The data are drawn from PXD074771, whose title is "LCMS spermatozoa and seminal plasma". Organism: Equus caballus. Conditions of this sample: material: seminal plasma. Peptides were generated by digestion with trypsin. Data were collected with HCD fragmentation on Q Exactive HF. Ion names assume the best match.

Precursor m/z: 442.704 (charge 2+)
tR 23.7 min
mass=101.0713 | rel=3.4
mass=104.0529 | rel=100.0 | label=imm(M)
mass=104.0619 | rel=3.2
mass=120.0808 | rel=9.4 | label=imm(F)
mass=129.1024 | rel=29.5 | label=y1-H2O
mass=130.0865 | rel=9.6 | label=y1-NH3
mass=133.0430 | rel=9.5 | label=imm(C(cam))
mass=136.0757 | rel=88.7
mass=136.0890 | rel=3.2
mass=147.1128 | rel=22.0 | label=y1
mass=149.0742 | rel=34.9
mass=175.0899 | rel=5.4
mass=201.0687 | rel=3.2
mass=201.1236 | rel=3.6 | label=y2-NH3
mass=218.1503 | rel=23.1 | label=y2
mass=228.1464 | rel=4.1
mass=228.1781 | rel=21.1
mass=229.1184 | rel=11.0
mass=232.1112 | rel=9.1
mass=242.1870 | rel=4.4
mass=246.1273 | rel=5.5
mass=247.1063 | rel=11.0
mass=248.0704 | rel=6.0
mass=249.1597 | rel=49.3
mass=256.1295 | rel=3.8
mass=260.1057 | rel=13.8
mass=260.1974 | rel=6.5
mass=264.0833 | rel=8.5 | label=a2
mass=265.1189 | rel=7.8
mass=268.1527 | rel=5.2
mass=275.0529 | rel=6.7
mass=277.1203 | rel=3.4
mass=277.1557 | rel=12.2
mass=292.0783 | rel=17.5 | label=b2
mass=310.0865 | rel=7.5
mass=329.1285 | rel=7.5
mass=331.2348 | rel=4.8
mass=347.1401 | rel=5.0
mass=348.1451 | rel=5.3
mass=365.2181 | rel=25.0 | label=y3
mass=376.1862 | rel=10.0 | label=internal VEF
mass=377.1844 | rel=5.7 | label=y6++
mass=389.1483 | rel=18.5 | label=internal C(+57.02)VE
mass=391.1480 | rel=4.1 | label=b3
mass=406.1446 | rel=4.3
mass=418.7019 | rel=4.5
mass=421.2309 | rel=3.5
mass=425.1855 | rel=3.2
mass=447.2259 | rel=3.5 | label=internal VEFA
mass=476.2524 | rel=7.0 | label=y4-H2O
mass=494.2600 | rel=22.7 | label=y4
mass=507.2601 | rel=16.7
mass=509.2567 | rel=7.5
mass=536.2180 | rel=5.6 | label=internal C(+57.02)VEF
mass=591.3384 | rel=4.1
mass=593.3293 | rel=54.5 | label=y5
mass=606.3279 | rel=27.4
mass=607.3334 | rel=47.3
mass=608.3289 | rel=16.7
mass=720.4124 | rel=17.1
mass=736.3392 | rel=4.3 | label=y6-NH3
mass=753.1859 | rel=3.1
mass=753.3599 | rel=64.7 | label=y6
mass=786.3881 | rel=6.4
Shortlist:
1. MC(+57.02)VEFAK (confidence 0.99)
Modifications: carbamidomethylation on C2 | Calculated mass: 883.3932 Da | Matched intensity: 47% | Bonds covered: 6 of 6